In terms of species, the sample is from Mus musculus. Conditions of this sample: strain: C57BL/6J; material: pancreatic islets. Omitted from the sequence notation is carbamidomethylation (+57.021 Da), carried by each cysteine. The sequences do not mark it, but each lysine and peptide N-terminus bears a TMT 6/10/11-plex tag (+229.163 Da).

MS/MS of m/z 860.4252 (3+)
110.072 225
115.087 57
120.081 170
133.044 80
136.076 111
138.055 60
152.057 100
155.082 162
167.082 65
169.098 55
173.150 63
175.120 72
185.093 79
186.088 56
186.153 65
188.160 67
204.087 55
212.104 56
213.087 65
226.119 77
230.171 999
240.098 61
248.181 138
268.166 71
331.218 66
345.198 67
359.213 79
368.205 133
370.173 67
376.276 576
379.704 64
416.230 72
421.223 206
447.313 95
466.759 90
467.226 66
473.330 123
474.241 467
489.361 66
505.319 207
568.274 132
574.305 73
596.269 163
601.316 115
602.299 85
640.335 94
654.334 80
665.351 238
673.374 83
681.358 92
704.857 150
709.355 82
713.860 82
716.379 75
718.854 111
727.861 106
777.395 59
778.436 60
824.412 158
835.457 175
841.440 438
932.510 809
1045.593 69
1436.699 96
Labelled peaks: [(376.28, "y1 +K"), (505.32, "y2 +E"), (665.35, "y3 +C"), (778.44, "y4 +L"), (835.46, "y5 +G"), (932.51, "y6 +P"), (466.76, "y6(2+)"), (1045.59, "y7 +I"), (359.21, "b1 +E"), (474.24, "b2 +D"), (602.30, "b3 +Q"), (379.70, "b4(2+) +R"), (841.44, "b5-H3PO4"), (421.22, "b5-H3PO4(2+)"), (654.33, "b10-H3PO4(2+)"), (1436.70, "b11-H3PO4"), (718.85, "b11-H3PO4(2+)"), (331.22, "a1"), (574.31, "a3"), (155.08, "internal PG"), (167.08, "internal PS-H2O"), (185.09, "internal PS"), (186.09, "internal GQ"), (268.17, "internal IPG"), (370.17, "internal PSGQ"), (467.23, "internal PPSGQ"), (596.27, "internal PPSGQE"), (133.04, "C(cam) immonium"), (230.17, "cleaved tag")]
Plausible peptides:
  EDQRT(ph)PPSGQEIPGLCEK (fairly confident, 95%)
Modifications: phosphorylation on T5 | Calculated mass: 2578.2504 Da | Precursor mass error: +1.3 ppm | Explained intensity: 64% | Backbone bonds with an ion: 11 of 17 | Protein's organism: Mus musculus | Neutral mass: 2578.254 Da | Residues the ladder does not order: T5-E11